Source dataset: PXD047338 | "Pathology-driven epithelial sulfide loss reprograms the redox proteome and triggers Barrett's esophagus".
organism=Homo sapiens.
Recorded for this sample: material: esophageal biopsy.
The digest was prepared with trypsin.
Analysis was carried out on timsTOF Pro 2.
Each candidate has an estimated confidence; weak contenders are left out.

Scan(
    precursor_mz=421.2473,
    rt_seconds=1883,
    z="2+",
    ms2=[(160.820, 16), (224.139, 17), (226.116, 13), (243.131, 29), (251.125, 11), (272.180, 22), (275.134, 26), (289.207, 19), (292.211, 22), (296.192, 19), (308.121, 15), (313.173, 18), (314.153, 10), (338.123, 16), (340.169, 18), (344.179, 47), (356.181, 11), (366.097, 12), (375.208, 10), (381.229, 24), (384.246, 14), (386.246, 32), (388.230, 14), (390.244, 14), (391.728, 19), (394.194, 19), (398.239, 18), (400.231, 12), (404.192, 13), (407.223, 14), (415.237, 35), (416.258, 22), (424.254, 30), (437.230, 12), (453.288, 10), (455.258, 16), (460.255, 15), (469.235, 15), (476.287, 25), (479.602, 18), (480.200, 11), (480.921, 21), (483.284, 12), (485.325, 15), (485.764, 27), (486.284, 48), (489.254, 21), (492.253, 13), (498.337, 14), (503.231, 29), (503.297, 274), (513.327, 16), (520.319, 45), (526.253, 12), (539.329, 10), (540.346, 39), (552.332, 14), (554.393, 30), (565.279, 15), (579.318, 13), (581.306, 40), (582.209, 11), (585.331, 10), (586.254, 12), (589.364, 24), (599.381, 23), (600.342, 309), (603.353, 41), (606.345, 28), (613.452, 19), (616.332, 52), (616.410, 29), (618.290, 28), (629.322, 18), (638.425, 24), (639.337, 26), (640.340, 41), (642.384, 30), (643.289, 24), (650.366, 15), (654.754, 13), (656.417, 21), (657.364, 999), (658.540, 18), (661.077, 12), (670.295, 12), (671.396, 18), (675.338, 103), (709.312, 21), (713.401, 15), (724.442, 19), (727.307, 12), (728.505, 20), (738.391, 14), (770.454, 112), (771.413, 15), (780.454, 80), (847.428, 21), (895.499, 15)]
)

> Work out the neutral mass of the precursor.
Subtract 1.00728 from the m/z and multiply the result by 2: 840.480 Da.

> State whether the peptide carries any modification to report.
No.

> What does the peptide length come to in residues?
A total of 8 residues.

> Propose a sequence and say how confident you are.
ALGPSQLR
Match probability: 99%

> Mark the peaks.
416.258 y3 | 503.297 y4 | 600.342 y5 | 657.364 y6 | 770.454 y7 | 640.340 y6-NH3 | 224.139 b3-H2O

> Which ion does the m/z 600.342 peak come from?
At m/z 600.342: y5, corresponding to the last 5 residues (PSQLR), charge 1+.

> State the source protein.
Galactoside alpha-(1,2)-fucosyltransferase 2 (FUT2, Q10981), residues 54 to 61.

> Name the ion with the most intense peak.
The peak at m/z 657.364 is y6: the last 6 residues (GPSQLR), charge 1+.